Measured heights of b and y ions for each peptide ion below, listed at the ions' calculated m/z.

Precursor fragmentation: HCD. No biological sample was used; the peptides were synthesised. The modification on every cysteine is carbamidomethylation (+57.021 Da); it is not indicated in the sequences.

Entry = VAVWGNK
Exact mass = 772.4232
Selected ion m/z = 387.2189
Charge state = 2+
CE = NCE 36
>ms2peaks
#1 147.11 = 38 "y1"
#2 171.11 = 76 "b2"
#3 261.16 = 52 "y2"
#4 318.18 = 100 "y3"
#5 504.26 = 91 "y4"
#6 603.32 = 20 "y5"
#7 674.36 = 17 "y6"

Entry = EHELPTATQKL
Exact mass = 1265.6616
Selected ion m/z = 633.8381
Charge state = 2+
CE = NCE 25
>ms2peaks
#1 132.10 = 8 "y1"
#2 260.20 = 22 "y2"
#3 267.11 = 42 "b2"
#4 396.15 = 45 "b3"
#5 509.24 = 38 "b4"
#6 568.29 = 11 "b10^2+"
#7 569.32 = 28 "y10^2+"
#8 758.44 = 100 "y7"
#9 871.52 = 43 "y8"
#10 1000.57 = 36 "y9"
#11 1007.48 = 25 "b9"

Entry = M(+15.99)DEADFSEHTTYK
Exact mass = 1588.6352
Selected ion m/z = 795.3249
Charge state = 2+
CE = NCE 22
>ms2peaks
#1 147.11 = 20 "y1"
#2 263.07 = 65 "b2"
#3 310.18 = 28 "y2"
#4 392.11 = 78 "b3"
#5 411.22 = 24 "y3"
#6 463.15 = 39 "b4"
#7 512.27 = 32 "y4"
#8 578.18 = 67 "b5"
#9 649.33 = 30 "y5"
#10 664.29 = 100 "y11^2+"
#11 721.81 = 7 "y12^2+"
#12 725.24 = 25 "b6"
#13 778.37 = 24 "y6"
#14 865.41 = 77 "y7"
#15 941.32 = 7 "b8"
#16 1012.47 = 90 "y8"
#17 1078.38 = 22 "b9"
#18 1127.50 = 82 "y9"
#19 1179.43 = 16 "b10"
#20 1198.54 = 86 "y10"
#21 1280.47 = 20 "b11"
#22 1327.58 = 27 "y11"
#23 1442.61 = 7 "y12"
#24 1443.54 = 20 "b12"

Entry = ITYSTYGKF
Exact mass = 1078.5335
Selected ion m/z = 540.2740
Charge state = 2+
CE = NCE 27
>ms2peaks
#1 166.09 = 9 "y1"
#2 215.14 = 42 "b2"
#3 294.18 = 5 "y2"
#4 351.20 = 8 "y3"
#5 378.20 = 1 "b3"
#6 433.21 = 10 "y7^2+"
#7 465.23 = 1 "b4"
#8 483.73 = 3 "y8^2+"
#9 514.27 = 9 "y4"
#10 615.31 = 13 "y5"
#11 702.35 = 32 "y6"
#12 865.41 = 100 "y7"
#13 914.46 = 2 "b8"
#14 966.46 = 54 "y8"

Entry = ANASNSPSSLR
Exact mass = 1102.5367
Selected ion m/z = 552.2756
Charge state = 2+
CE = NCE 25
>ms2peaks
#1 175.12 = 9 "y1"
#2 186.09 = 79 "b2"
#3 257.12 = 44 "b3"
#4 288.20 = 3 "y2"
#5 344.16 = 14 "b4"
#6 375.24 = 3 "y3"
#7 380.70 = 2 "y7^2+"
#8 424.22 = 2 "y8^2+"
#9 458.20 = 6 "b5"
#10 459.74 = 17 "y9^2+"
#11 462.27 = 5 "y4"
#12 516.76 = 10 "y10^2+"
#13 545.23 = 14 "b6"
#14 559.32 = 100 "y5"
#15 642.28 = 1 "b7"
#16 646.35 = 54 "y6"
#17 760.39 = 65 "y7"
#18 847.43 = 80 "y8"
#19 918.46 = 60 "y9"
#20 929.43 = 2 "b10"
#21 1032.51 = 1 "y10"

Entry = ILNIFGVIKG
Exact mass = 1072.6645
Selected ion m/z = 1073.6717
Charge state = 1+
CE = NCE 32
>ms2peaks
#1 204.13 = 16 "y2"
#2 227.18 = 12 "b2"
#3 317.22 = 17 "y3"
#4 341.22 = 100 "b3"
#5 454.30 = 34 "b4"
#6 473.31 = 25 "y5"
#7 601.37 = 9 "b5"
#8 620.38 = 38 "y6"
#9 658.39 = 26 "b6"
#10 757.46 = 29 "b7"
#11 847.50 = 11 "y8"
#12 870.54 = 8 "b8"

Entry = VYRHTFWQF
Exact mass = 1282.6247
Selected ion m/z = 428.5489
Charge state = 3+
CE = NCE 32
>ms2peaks
#1 166.09 = 100 "y1"
#2 329.18 = 26 "b5^2+"
#3 402.71 = 15 "b6^2+"
#4 419.24 = 14 "b3"
#5 495.75 = 23 "b7^2+"
#6 556.30 = 19 "b4"
#7 559.78 = 13 "b8^2+"
#8 657.35 = 27 "b5"
#9 804.42 = 57 "b6"
#10 990.49 = 11 "b7"

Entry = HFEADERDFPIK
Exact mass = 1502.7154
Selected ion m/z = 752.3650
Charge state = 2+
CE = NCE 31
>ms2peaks
#1 147.11 = 35 "y1"
#2 260.20 = 7 "y2"
#3 285.13 = 100 "b2"
#4 357.25 = 37 "y3"
#5 414.18 = 17 "b3"
#6 485.21 = 8 "b4"
#7 500.71 = 15 "b8^2+"
#8 504.32 = 36 "y4"
#9 574.24 = 28 "b9^2+"
#10 600.24 = 24 "b5"
#11 622.77 = 37 "b10^2+"
#12 679.31 = 48 "b11^2+"
#13 683.84 = 38 "y11^2+"
#14 775.45 = 8 "y6"
#15 904.49 = 47 "y7"
#16 1000.41 = 50 "b8"
#17 1019.52 = 9 "y8"
#18 1090.55 = 31 "y9"
#19 1147.48 = 27 "b9"
#20 1219.60 = 91 "y10"
#21 1357.62 = 13 "b11"
#22 1366.66 = 64 "y11"

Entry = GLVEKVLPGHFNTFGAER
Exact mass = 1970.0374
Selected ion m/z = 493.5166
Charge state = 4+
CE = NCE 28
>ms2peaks
#1 171.11 = 10 "b2"
#2 175.12 = 9 "y1"
#3 188.10 = 2 "y3^2+"
#4 216.61 = 2 "y4^2+"
#5 270.18 = 5 "b3"
#6 290.15 = 2 "y5^2+"
#7 304.16 = 8 "y2"
#8 370.24 = 1 "b7^2+"
#9 375.20 = 8 "y3"
#10 399.22 = 5 "b4"
#11 411.53 = 2 "y11^3+"
#12 432.22 = 100 "y4"
#13 515.81 = 6 "b10^2+"
#14 524.95 = 5 "y14^3+"
#15 527.32 = 4 "b5"
#16 539.76 = 10 "y9^2+"
#17 567.96 = 1 "y15^3+"
#18 568.27 = 6 "y10^2+"
#19 579.29 = 11 "y5"
#20 589.34 = 8 "b11^2+"
#21 600.98 = 15 "y16^3+"
#22 616.79 = 57 "y11^2+"
#23 626.39 = 23 "b6"
#24 646.36 = 16 "b12^2+"
#25 673.34 = 11 "y12^2+"
#26 680.34 = 4 "y6"
#27 696.89 = 19 "b13^2+"
#28 722.87 = 4 "y13^2+"
#29 739.47 = 10 "b7"
#30 786.92 = 6 "y14^2+"
#31 794.38 = 7 "y7"
#32 893.55 = 2 "b9"
#33 941.45 = 8 "y8"
#34 1030.60 = 2 "b10"
#35 1135.53 = 1 "y10"
#36 1232.58 = 1 "y11"